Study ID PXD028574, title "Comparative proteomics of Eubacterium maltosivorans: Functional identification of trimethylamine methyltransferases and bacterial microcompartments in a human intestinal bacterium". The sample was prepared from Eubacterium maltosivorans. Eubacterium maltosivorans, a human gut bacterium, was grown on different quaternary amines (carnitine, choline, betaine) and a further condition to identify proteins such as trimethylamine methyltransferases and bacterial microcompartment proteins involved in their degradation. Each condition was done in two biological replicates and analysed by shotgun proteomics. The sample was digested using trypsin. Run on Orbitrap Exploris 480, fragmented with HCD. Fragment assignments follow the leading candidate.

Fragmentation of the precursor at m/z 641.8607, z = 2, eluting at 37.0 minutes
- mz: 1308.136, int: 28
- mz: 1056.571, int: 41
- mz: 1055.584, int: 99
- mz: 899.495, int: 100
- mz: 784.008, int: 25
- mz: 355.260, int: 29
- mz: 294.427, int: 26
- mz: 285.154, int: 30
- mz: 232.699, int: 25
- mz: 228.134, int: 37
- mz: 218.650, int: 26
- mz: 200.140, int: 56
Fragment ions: 200.140 a2, 228.134 b2, 285.154 b3, 899.495 y7, 1055.584 y9
Best match: NLGVSLIYTFR
Reliability: probable, 90%
Mods: none
Calculated mass: 1281.7081 Da
Error: -1.0 ppm
Source protein: 3-dehydroquinate dehydratase (aroD, A0A4P9CAX8)
Neutral mass: 1281.707 Da
Residues the ladder does not order: N1-L2, S5-R11